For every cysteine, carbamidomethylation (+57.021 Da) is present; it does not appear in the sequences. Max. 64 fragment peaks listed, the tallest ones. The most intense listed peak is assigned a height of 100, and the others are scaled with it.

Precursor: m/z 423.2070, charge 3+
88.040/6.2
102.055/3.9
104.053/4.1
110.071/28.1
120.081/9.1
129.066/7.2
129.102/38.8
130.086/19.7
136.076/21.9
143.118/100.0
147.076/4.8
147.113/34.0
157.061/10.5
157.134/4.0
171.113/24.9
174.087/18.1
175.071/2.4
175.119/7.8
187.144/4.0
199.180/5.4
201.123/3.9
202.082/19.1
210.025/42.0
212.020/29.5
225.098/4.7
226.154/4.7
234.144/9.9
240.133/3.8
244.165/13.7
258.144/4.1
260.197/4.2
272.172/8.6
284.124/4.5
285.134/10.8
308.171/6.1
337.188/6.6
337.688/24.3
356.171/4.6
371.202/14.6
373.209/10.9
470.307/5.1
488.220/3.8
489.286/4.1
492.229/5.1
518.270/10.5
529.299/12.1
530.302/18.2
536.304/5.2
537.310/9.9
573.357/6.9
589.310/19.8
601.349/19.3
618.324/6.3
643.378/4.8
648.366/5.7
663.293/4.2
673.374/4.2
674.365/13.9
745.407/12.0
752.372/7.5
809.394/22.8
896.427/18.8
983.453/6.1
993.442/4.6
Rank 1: AVNSSGYAFHSK
Reliability: near certain, 99%
Elemental formula: C56H82N16O18
Backbone bonds with an ion: 10 of 11
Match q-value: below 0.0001
Precursor neutral mass: 1266.599 Da
Labelled peaks: 143.12 a2 | 129.10 y1-H2O | 147.11 y1 | 110.07 immonium H | 171.11 b2 | 809.39 y7 | 136.08 immonium Y | 589.31 y5 | 130.09 y1-NH3 | 202.08 int NS | 896.43 y8 | 174.09 int NS-CO | 371.20 y3 | 285.13 int FH | 518.27 y4 | 157.06 int SS-H2O | 234.14 y2 | 120.08 immonium F | 752.37 y6 | 983.45 y9 | 492.23 y9 2+ | 147.08 int SS-CO | 225.10 int HS | 356.17 int AFH | 175.07 int SS

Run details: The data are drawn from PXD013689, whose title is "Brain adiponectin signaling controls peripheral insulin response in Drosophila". The material is from Drosophila melanogaster. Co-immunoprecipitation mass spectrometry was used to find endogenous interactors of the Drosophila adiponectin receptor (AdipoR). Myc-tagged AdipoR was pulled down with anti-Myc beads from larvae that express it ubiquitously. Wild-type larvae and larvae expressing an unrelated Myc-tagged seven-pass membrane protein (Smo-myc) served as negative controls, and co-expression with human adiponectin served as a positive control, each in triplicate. Proteins were subjected to digestion with trypsin. The mass spectrometer was Q Exactive.